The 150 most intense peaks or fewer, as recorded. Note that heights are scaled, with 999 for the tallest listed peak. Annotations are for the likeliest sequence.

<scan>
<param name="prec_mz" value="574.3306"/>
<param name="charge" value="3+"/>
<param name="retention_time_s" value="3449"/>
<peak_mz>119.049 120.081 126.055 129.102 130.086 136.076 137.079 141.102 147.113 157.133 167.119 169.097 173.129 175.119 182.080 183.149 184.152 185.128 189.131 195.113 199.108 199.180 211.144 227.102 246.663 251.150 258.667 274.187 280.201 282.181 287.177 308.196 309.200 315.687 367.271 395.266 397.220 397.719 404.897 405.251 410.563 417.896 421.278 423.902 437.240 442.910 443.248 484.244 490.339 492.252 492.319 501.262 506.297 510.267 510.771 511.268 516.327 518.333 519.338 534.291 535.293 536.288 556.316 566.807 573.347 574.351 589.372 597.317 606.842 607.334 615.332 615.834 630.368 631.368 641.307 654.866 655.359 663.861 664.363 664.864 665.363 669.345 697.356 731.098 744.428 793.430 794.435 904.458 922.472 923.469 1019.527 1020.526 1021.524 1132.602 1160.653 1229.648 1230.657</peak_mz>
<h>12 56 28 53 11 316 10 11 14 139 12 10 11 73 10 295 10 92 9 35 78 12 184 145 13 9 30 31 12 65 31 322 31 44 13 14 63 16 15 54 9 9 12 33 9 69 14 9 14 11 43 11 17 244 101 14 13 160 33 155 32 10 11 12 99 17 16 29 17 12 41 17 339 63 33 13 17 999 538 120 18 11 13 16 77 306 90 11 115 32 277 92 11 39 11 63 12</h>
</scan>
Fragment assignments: y1 +R (175.119) | y2 +V (274.187) | y3 +K(gg) (516.327) | y3^2 (258.667) | y4^2 +G (287.177) | y5 +G (630.368) | y5^2 (315.687) | y6 +Y (793.430) | y6^2 (397.220) | y7 +E (922.472) | y8 +P (1019.527) | y8^2 (510.267) | y9 +L (1132.602) | y9^2 (566.807) | y10^2 +P (615.332) | y11^2 +P (663.861) | b2 +LA (185.128) | b3 +P (282.181) | b4 +L (395.266) | b5 +P (492.319) | b6 +P (589.372) | y4-NH3 (556.316) | y7-H2O (904.458) | y8-H2O^2 (501.262) | b2-H2O (167.119) | a2 (157.133) | a4 (367.271) | internal-AP-CO (141.102) | internal-AP (169.097) | internal-PL-CO (183.149) | internal-PP (195.113) | internal-PE-CO (199.108) | internal-PL (211.144) | internal-PE (227.102) | internal-PLP (308.196) | internal-PLPP (405.251) | internal-LPPL (421.278) | internal-PLPE (437.240) | internal-PLPPL (518.333) | internal-PPLPE (534.291) | internal-PPLPEY (697.356) | immonium Y (136.076) | immonium Y isotope (137.079) | internal-PL-CO isotope (184.152) | internal-PLP isotope (309.200) | y6^2 isotope (397.719) | y8^2 isotope (510.771) | y8^2 2nd isotope (511.268) | internal-PLPPL isotope (519.338) | internal-PPLPE isotope (535.293) | y10^2 isotope (615.834) | y5 isotope (631.368) | y11^2 isotope (664.363) | y11^2 2nd isotope (664.864) | y11^2 3rd isotope (665.363) | y6 isotope (794.435) | y7 isotope (923.469) | y8 isotope (1020.526) | y8 2nd isotope (1021.524)
Likeliest peptide: LAPLPPLPEYGGK(gg)VR
Confidence in the match: very strong
Formula: C80H129N21O21 | Theoretical neutral mass: 1719.9672 Da | Mass error: +1.6 ppm | Backbone bonds with an ion: 13 of 14 | Protein: ATP synthase peripheral stalk subunit b, mitochondrial (Atp5pb, Q9CQQ7) | Organism: Mus musculus | Measured neutral mass: 1719.970 Da | Order not fixed by the main ion series: L1-A2

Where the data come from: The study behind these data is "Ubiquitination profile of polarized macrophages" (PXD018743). The analysed material came from Mus musculus. Sample details: material: macrophages; treatment: interleukin-4; extract: K-ε-GG ubiquitin remnant peptide enrichment. For digestion, trypsin was used. Instrument and fragmentation method: Q Exactive, HCD.